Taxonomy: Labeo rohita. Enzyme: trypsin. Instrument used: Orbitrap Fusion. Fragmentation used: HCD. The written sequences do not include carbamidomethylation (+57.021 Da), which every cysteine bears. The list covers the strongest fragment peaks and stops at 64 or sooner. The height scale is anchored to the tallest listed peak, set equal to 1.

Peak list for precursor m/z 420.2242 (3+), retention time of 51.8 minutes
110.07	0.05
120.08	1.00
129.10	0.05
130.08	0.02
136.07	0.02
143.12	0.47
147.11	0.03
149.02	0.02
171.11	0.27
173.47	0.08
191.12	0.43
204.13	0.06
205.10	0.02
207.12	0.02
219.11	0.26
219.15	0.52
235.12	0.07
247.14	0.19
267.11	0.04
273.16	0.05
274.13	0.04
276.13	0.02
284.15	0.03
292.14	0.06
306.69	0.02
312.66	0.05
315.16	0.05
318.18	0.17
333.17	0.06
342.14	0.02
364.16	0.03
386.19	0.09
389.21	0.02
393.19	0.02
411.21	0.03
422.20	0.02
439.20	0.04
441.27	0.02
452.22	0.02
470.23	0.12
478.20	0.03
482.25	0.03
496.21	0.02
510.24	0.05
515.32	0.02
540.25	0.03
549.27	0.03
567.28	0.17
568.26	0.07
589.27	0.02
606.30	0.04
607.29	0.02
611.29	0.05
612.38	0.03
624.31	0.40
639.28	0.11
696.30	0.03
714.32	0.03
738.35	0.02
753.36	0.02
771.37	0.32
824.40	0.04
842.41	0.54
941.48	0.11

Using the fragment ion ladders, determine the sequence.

Since the precursor at m/z 420.2242 has charge 3+, its neutral mass is 1257.651 Da.

We read the y series from the C-terminus, starting from water plus a proton (19.018):
y1 147.11: +128.09 = K
y2 204.13: +57.02 = G
y3 333.17: +129.04 = E
y4 470.23: +137.06 = H
y5 567.28: +97.05 = P
y6 624.31: +57.03 = G
y7 771.37: +147.06 = F
y8 842.41: +71.04 = A
y9 941.48: +99.07 = V
Delta (MH+ - last y): 317.18 = an unread stretch

b-ion series, N-terminus onward, starting at 1.007 (a proton):
b2 171.11: +170.10 = a gap that may be A + V, or G + L/I (this step gives no order)
b3 318.18: +147.07 = F

That gives [170.10]FVAFGPHEGK; these steps do not settle the rest.

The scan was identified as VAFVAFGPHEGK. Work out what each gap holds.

VA weighs 170.106, for the gap of 170.10.
Its calculated mass is 1257.651 Da, and the precursor gives 1257.651.

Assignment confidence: very strong, 99%
Annotation: 110.07 [H immonium]; 120.08 [F immonium]; 129.10 [y1-H2O]; 130.08 [y1-NH3]; 143.12 [a2]; 147.11 [y1]; 171.11 [b2]; 191.12 [internal AF-CO]; 204.13 [y2]; 205.10 [internal FG]; 207.12 [internal PH-CO]; 219.11 [internal AF]; 219.15 [internal FV-CO]; 235.12 [internal PH]; 247.14 [internal FV]; 267.11 [internal HE]; 276.13 [internal AFG]; 284.15 [y5 2+]; 292.14 [internal GPH]; 312.66 [y6 2+]; 315.16 [y3-H2O]; 318.18 [b3]; 333.17 [y3]; 364.16 [internal PHE]; 386.19 [y7 2+]; 389.21 [internal AFVA]; 439.20 [internal FGPH]; 452.22 [y4-H2O]; 470.23 [y4]; 549.27 [y5-H2O]; 567.28 [y5]; 606.30 [y6-H2O]; 624.31 [y6]; 753.36 [y7-H2O]; 771.37 [y7]; 824.40 [y8-H2O]; 842.41 [y8]; 941.48 [y9]